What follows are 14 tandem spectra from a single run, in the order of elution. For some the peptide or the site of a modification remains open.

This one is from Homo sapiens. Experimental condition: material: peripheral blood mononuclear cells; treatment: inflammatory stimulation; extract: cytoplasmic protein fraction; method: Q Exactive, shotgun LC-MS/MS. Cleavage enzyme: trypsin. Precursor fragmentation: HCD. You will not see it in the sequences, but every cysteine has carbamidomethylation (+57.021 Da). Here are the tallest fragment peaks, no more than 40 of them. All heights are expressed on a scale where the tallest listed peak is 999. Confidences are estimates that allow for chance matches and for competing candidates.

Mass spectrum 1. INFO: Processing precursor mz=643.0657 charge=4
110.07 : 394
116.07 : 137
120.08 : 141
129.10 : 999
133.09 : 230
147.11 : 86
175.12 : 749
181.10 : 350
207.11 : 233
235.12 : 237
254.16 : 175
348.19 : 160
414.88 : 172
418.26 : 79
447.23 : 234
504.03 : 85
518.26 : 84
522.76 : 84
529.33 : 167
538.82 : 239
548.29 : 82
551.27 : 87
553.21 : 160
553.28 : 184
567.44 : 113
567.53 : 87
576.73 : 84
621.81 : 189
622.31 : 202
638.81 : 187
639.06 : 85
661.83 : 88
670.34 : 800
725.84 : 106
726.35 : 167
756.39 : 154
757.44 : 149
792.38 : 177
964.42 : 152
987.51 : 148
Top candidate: RPFKIDNDDEPHTSKRDEVDR, 0.99
Peak labels:
110.07 immonium H
120.08 immonium F
175.12 y1
235.12 PH internal
254.16 b2
414.88 y10+++
447.23 y11+++
518.26 y4
529.33 b4
551.27 b9++
553.28 y9++
621.81 y10++
622.31 y10++ iso1
638.81 precursor-NH3++++
639.06 precursor-NH3++++ iso1
661.83 y11-NH3++
670.34 y11++
726.35 y12-NH3++
757.44 b6
792.38 y13++
964.42 y16++

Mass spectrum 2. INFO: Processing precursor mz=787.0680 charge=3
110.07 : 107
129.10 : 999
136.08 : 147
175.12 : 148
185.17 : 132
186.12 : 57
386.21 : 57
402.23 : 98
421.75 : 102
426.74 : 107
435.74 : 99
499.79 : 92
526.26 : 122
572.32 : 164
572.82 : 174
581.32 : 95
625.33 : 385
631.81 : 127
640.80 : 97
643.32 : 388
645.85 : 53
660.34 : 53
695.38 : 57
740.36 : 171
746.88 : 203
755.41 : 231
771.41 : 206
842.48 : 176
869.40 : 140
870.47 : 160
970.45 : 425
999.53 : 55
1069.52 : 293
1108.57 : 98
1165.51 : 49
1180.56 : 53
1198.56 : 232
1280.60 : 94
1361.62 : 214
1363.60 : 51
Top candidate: KRENDKVKYEVTEDVYTSR, 0.99
Peak labels:
136.08 immonium Y
175.12 y1
386.21 b6++
426.74 b7-H2O++
435.74 b7++
499.79 b8++
526.26 y4
572.32 b9-H2O++
572.82 b9-H2O++ iso1
581.32 b9++
625.33 y5
643.32 b5
645.85 b10++
695.38 b11++
740.36 y6
771.41 b6
842.48 a7
869.40 y7
870.47 b7
970.45 y8
1069.52 y9
1198.56 y10
1361.62 y11

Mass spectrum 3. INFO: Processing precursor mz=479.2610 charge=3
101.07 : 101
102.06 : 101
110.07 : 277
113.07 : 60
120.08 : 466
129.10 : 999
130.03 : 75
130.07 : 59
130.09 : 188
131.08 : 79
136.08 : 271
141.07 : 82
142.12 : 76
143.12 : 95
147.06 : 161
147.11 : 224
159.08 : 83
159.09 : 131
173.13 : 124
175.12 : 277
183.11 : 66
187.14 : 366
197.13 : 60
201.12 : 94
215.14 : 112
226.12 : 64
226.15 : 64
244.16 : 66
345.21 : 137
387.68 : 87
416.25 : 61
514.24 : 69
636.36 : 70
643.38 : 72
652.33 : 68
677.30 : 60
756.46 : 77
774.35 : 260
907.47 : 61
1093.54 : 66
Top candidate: ITKADAAEFWRK, 0.90
Peak labels:
102.06 immonium E
120.08 immonium F
129.10 y1-H2O
130.09 y1-NH3
147.11 y1
159.09 immonium W
187.14 a2
197.13 b2-H2O
215.14 b2
636.36 y4
907.47 y7
1093.54 y9

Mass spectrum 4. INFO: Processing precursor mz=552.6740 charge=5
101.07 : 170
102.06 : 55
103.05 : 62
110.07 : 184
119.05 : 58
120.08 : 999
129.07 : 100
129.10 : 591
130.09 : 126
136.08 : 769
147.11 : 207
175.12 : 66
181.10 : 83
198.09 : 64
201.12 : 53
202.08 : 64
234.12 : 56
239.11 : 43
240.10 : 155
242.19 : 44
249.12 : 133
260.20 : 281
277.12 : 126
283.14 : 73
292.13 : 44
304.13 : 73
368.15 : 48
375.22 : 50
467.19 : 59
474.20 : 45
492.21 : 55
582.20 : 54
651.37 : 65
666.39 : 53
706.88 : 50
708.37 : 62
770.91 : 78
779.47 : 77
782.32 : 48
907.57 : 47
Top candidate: FEQSASNFYQQQAEGHKLYKDLK, 0.90
Peak labels:
101.07 immonium Q
102.06 immonium E
110.07 immonium H
120.08 immonium F
129.10 y1-H2O
130.09 y1-NH3
136.08 immonium Y
147.11 y1
202.08 SN internal
242.19 y2-H2O
249.12 a2
260.20 y2
277.12 b2
292.13 YQ internal
375.22 y3
474.20 b4-H2O
492.21 b4
651.37 y11++
666.39 y5
706.88 y12-NH3++
770.91 y13-NH3++
779.47 y6
907.57 y7

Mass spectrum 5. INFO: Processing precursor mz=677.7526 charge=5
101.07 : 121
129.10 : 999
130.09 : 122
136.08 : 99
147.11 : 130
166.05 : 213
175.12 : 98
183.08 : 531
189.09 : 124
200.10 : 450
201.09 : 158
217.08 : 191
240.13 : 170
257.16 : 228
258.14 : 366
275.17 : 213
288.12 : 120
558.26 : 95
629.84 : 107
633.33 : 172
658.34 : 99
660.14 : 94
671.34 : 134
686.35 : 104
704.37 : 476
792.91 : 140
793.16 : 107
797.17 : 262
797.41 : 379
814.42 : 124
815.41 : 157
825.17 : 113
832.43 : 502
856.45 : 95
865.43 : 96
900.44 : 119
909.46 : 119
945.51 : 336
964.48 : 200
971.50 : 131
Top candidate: AQSEAEKLAKERQEAEEAKEALLQASRDQK, 0.90
Peak labels:
101.07 immonium Q
129.10 y1-H2O
130.09 y1-NH3
147.11 y1
183.08 b2-NH3
189.09 SE-CO internal
200.10 b2
201.09 EA internal
217.08 SE internal
257.16 y2-H2O
258.14 y2-NH3
275.17 y2
288.12 SEA internal
629.84 y11++
633.33 y5
704.37 y6
814.42 y7-H2O
815.41 y7-NH3
832.43 y7
945.51 y8
964.48 b17++

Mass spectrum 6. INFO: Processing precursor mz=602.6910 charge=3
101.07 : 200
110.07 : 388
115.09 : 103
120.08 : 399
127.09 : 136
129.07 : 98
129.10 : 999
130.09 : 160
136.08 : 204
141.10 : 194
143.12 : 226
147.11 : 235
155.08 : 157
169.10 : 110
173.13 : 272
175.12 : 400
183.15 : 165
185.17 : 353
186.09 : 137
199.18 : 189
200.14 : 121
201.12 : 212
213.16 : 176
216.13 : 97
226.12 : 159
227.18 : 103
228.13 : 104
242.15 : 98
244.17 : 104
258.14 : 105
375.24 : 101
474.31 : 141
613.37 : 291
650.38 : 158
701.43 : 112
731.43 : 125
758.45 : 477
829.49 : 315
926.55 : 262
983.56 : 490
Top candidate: VLSKGQPLGPAGVQVSLR, 0.99
Peak labels:
101.07 immonium Q
175.12 y1
185.17 a2
213.16 b2
226.12 GPA internal
228.13 AGV internal
375.24 y3
474.31 y4
613.37 b6
701.43 y6
758.45 y7
829.49 y8
926.55 y9
983.56 y10

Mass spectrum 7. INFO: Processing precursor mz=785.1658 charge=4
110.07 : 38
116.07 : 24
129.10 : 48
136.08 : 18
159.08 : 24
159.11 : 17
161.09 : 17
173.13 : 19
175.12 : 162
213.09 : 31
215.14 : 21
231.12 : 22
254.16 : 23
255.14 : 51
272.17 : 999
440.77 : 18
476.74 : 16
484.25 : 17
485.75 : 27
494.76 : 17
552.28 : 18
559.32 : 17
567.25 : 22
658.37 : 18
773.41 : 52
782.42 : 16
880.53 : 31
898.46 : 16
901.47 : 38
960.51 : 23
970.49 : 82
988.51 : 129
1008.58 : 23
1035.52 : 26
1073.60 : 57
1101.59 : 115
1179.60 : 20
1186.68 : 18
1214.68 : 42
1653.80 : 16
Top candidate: STTLRVDQSILTGESVSVTKHTEAIPDPR, 0.90
Peak labels:
110.07 immonium H
159.08 TG internal
161.09 a2
175.12 y1
213.09 PD internal
215.14 TL internal
254.16 y2-H2O
255.14 y2-NH3
272.17 y2
484.25 y4
485.75 b9-H2O++
494.76 b9++
559.32 b5
658.37 b12++
773.41 b7
898.46 y8
901.47 b8
960.51 a9
970.49 b9-H2O
988.51 b9
1035.52 y9
1073.60 a10
1101.59 b10
1186.68 a11
1214.68 b11

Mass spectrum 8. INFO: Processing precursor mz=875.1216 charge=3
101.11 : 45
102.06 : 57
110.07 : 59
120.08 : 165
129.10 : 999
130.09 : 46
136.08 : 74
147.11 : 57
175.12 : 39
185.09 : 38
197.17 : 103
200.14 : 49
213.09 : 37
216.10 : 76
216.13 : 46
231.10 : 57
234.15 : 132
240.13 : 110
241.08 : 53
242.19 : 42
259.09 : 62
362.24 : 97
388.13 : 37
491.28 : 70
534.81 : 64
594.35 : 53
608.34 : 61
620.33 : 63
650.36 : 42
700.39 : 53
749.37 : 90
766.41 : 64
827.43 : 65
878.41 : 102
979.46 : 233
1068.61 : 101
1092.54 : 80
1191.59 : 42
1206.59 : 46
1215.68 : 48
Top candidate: KLLEDRIAEFTTNLTEEEEKSK, 0.99
Peak labels:
101.11 a1
102.06 immonium E
120.08 immonium F
129.10 y1-H2O
130.09 y1-NH3
147.11 y1
213.09 TE-H2O internal
216.10 TN internal
216.13 y2-H2O
231.10 TE internal
234.15 y2
241.08 EE-H2O internal
242.19 b2
259.09 EE internal
362.24 y3
388.13 EEE internal
491.28 y4
534.81 b9++
608.34 b10++
620.33 y5
650.36 b11-NH3++
700.39 b12-H2O++
749.37 y6
766.41 b13++
878.41 y7
979.46 y8
1068.61 b9
1092.54 y9
1191.59 y20++
1206.59 y10
1215.68 b10

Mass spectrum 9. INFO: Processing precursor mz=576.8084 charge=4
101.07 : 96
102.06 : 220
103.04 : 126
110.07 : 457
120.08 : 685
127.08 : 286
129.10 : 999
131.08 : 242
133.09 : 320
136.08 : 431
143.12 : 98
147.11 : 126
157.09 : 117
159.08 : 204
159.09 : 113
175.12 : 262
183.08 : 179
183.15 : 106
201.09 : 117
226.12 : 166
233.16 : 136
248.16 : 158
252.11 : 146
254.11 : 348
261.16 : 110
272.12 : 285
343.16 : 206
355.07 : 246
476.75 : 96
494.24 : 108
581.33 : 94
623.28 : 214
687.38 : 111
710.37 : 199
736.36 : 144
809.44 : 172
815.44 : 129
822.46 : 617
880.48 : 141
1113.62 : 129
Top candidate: HNLEELEQVVYKPQKFFR, 0.90
Peak labels:
101.07 immonium Q
102.06 immonium E
110.07 immonium H
120.08 immonium F
136.08 immonium Y
175.12 y1
252.11 b2
494.24 b4
623.28 b5
736.36 b6
822.46 y6
1113.62 y8

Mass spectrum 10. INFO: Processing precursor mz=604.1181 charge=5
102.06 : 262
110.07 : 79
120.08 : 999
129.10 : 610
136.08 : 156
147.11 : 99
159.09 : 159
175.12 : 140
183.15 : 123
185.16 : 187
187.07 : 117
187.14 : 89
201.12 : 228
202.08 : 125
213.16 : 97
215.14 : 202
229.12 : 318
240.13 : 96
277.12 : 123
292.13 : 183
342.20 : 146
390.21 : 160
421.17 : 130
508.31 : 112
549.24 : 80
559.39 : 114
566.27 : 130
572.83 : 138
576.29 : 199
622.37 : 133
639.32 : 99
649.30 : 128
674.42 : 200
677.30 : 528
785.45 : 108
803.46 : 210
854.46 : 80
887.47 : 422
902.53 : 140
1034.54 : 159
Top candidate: SGFEPASLKEEVGEEAIVELVEN[+0.9840]GKKVK, 0.90
Peak labels:
102.06 immonium E
120.08 immonium F
129.10 y1-H2O
147.11 y1
292.13 b3
342.20 IVE internal
421.17 b4
508.31 y9++
559.39 y5
572.83 y10++
622.37 y11++
674.42 y6
785.45 y7-H2O
803.46 y7
902.53 y8
Likely co-fragmented peptide: DRYGGQPLFSEKFPTLWSGAR/4 at m/z 603.81, with y1 175.12, y4 390.21, b5 549.24, y5 576.29, b6 677.30, y8 887.47, y9 1034.54

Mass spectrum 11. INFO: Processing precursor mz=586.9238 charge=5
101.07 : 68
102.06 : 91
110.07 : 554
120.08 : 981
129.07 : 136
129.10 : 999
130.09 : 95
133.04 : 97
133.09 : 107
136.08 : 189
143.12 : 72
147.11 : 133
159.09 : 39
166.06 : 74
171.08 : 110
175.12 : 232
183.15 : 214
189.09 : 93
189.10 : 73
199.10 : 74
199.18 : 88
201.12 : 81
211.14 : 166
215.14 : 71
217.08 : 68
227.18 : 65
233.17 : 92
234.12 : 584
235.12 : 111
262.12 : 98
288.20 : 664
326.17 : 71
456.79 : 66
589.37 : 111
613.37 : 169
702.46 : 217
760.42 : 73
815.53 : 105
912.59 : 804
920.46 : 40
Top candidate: LKFEKYFNHKALQLLHCFPLDIR, 0.60; another sequence or form, 0.40
Peak labels:
101.07 immonium Q
102.06 immonium E
110.07 immonium H
120.08 immonium F
133.04 immonium C(cam)
136.08 immonium Y
175.12 y1
288.20 y2
326.17 PLD internal
613.37 y5
760.42 y6
920.46 y7

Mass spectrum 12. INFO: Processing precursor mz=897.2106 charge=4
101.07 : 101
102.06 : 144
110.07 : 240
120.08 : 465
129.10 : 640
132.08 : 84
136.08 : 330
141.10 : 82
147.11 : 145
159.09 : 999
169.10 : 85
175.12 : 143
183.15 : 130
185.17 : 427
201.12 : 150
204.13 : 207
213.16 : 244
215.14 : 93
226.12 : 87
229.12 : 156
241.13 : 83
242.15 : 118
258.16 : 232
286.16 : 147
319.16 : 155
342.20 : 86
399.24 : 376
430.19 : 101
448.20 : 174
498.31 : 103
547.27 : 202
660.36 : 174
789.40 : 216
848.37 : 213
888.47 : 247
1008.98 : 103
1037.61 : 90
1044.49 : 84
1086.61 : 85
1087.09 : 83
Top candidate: LVWVPSDKSGFEPASLKEEVGEEAIVELVEN[+0.9840]GK, 0.90
Peak labels:
102.06 immonium E
120.08 immonium F
129.10 y1-H2O
141.10 PA-CO internal
147.11 y1
159.09 immonium W
169.10 PA internal
185.17 a2
201.12 SL internal
204.13 y2
213.16 b2
229.12 EV internal
258.16 VW-CO internal
286.16 VW internal
319.16 y3
342.20 IVE internal
399.24 b3
430.19 y4-H2O
448.20 y4
498.31 b4
547.27 y5
660.36 y6
789.40 y7
888.47 y8

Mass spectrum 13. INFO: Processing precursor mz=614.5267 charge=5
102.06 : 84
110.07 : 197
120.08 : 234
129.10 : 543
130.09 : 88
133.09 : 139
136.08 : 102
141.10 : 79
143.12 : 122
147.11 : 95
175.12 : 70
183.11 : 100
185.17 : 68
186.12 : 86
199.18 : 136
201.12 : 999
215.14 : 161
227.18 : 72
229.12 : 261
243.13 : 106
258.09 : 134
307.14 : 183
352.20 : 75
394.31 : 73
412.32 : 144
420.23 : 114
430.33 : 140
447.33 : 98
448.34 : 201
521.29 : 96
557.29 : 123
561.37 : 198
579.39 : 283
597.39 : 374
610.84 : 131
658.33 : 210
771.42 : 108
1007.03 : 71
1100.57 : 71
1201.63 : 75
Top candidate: DLLEEGKATVPCLAEKLTSELITHICK, 0.90
Peak labels:
102.06 immonium E
110.07 immonium H
129.10 y1-H2O
130.09 y1-NH3
147.11 y1
201.12 a2
229.12 b2
307.14 y2
352.20 ITH internal
420.23 y3
557.29 y4
658.33 y5
771.42 y6
1007.03 y17++
1201.63 y10

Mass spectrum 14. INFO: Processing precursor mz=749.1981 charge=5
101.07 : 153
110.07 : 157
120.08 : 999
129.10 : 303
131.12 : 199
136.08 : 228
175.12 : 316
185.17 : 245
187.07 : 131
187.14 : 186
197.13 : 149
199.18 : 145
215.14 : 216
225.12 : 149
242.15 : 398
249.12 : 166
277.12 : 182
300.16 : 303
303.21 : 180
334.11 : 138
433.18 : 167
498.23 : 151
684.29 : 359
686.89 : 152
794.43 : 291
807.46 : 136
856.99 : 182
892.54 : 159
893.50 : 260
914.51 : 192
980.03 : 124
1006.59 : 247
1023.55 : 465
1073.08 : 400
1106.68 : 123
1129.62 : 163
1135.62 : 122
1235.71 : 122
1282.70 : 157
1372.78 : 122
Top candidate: IQPGSQQADFLDALIVSMDVIQHETIGKKFEKR, 0.90
Peak labels:
101.07 immonium Q
110.07 immonium H
120.08 immonium F
175.12 y1
187.07 AD internal
187.14 TI-CO internal
197.13 TI-H2O internal
215.14 TI internal
225.12 b2-NH3
242.15 b2
249.12 FE-CO internal
277.12 FE internal
300.16 LDA internal
303.21 y2
334.11 SMD internal
433.18 VSMD internal
498.23 PGSQQ internal
686.89 y11++
807.46 y13++
856.99 y14++
892.54 y7
914.51 y15++
980.03 y16++
1023.55 y17++
1073.08 y18++
1106.68 y9
1129.62 y19++
1235.71 y10
1372.78 y11